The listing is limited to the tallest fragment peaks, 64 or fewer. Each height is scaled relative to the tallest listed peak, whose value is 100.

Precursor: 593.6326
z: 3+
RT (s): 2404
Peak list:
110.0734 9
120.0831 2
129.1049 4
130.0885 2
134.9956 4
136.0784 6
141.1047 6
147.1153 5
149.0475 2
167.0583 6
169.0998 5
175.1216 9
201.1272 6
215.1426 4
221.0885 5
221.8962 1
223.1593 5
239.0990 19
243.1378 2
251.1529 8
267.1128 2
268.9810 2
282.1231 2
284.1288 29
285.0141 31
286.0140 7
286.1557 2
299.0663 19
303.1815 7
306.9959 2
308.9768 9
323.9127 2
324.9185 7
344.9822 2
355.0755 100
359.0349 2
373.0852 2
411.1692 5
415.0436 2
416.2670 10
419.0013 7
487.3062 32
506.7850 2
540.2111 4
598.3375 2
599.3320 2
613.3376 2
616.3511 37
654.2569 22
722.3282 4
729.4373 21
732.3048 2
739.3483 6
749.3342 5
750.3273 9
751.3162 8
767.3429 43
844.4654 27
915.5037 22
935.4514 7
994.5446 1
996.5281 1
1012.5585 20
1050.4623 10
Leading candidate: GSHEENLPADLEALQR, probability 0.99
PTMs: none
Chemical formula: C74H119N23O28
Explained intensity: 53%
Bond coverage: 13 of 15
Protein: Gap junction gamma-1 protein (GJC1, P36383)
Observed mass: 1777.876 Da
Residues whose order the peaks leave open: G1-H3
Ion assignments: [(175.1216, "y(1)+"), (303.1815, "y(2)+"), (416.2670, "y(3)+"), (487.3062, "y(4)+"), (616.3511, "y(5)+"), (729.4373, "y(6)+"), (844.4654, "y(7)+"), (915.5037, "y(8)+"), (1012.5585, "y(9)+"), (506.7850, "y(9)++"), (282.1231, "b(3)+"), (411.1692, "b(4)+"), (540.2111, "b(5)+"), (654.2569, "b(6)+"), (767.3429, "b(7)+"), (1050.4623, "b(10)+"), (286.1557, "y(2)-NH3+"), (598.3375, "y(5)-H2O+"), (994.5446, "y(9)-H2O+"), (749.3342, "b(7)-H2O+"), (739.3483, "a(7)+"), (141.1047, "int(PA-CO)"), (169.0998, "int(PA)"), (215.1426, "int(LE-CO)"), (243.1378, "int(LE)"), (267.1128, "int(HE)"), (284.1288, "int(PAD)"), (110.0734, "imm H")]

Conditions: Sample origin: Homo sapiens. The peptide ions were fragmented by HCD.